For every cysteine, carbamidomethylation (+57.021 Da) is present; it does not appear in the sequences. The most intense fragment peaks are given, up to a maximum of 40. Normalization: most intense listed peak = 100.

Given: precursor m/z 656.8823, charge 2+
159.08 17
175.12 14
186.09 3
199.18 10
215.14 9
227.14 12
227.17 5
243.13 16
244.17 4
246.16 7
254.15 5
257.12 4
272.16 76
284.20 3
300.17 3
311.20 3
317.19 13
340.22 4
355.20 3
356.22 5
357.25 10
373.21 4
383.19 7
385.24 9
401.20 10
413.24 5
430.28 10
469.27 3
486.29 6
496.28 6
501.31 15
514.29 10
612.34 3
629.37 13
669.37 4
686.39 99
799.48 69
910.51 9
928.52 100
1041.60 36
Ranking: {"TGLIELGQALAAR": "firm"}
Chemical formula: C57H101N17O18; Error: -0.8 ppm; Cleavages seen: 11 of 12; From protein: Bifunctional purine biosynthesis protein PurH (purH, Q5LN38); Species: Ruegeria pomeroyi; Neutral mass: 1311.750 Da
Annotation: 159.08 (b(2)) | 175.12 (y(1)) | 186.09 (GQ internal) | 199.18 (LI-CO internal) | 215.14 (IE-CO internal) | 227.17 (LI internal) | 243.13 (IE internal) | 244.17 (a(3)) | 246.16 (y(2)) | 254.15 (b(3)-H2O) | 257.12 (GQA internal) | 272.16 (b(3)) | 284.20 (GLI internal) | 300.17 (y(3)-NH3) | 317.19 (y(3)) | 356.22 (LIE internal) | 357.25 (a(4)) | 385.24 (b(4)) | 430.28 (y(4)) | 486.29 (a(5)) | 496.28 (b(5)-H2O) | 501.31 (y(5)) | 514.29 (b(5)) | 612.34 (y(6)-NH3) | 629.37 (y(6)) | 669.37 (y(7)-NH3) | 686.39 (y(7)) | 799.48 (y(8)) | 910.51 (y(9)-H2O) | 928.52 (y(9)) | 1041.60 (y(10))

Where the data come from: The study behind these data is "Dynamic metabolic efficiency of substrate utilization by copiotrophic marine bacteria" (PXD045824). Organisms in this study: Alteromonas macleodii and Ruegeria pomeroyi DSS-3. Experimental condition: strain: DSS-3; material: cells; medium: acetate. Proteins were cut into peptides with trypsin. Analysis was carried out on Orbitrap Fusion.